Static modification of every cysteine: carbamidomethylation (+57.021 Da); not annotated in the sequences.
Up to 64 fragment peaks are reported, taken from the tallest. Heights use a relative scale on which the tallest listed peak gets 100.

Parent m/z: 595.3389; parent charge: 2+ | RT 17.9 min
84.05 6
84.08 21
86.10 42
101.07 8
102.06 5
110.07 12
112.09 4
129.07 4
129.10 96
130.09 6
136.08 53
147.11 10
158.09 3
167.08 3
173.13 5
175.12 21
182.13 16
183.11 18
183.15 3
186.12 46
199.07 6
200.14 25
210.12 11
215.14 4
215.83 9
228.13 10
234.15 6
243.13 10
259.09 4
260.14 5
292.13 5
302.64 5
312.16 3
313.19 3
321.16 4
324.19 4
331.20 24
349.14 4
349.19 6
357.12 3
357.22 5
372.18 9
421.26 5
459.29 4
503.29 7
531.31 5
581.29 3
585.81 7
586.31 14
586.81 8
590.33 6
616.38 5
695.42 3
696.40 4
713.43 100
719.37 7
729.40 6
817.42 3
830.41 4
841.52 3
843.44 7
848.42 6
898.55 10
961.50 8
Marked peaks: y1 at 175.12, y5 at 503.29, y6 at 616.38, y7 at 713.43, y7 2+ at 357.22, y8 at 841.52, y9 at 898.55, y10 2+ at 531.31, b2 at 129.07, b3 at 292.13, y1-NH3 at 158.09, y7-H2O at 695.42, y7-NH3 at 696.40, a2 at 101.07, immonium K-NH3 at 84.08, immonium L/I at 86.10, immonium R-NH3 at 112.09, immonium Y at 136.08
ID: GAYGKPLGTVAR (confident)
Modified residues: none
Elemental formula: C53H88N16O15
Calculated mass: 1188.6615 Da
Protein: 60S ribosomal protein L10 (EmuJ_000094300, A0A087VYA4)
Protein's organism: Echinococcus multilocularis
Measured neutral mass: 1188.663 Da
Probably mixed in: QVLEEMKPSK, charge 2, m/z 594.82; its peaks: y1 at 147.11, b2 at 228.13, y2 at 234.15, y3 at 331.20, y4 at 459.29, y5 at 590.33, y6 at 719.37, y7 at 848.42, y8 at 961.50

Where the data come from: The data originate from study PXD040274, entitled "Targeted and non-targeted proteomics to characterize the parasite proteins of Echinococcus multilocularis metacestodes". The sample was obtained from Echinococcus multilocularis. Recorded for this sample: material: metacestode vesicle tissue; method: nanoLC C18, Q Exactive, data-dependent label-free. The peptides come from proteins digested with trypsin. Fragmentation mode: HCD.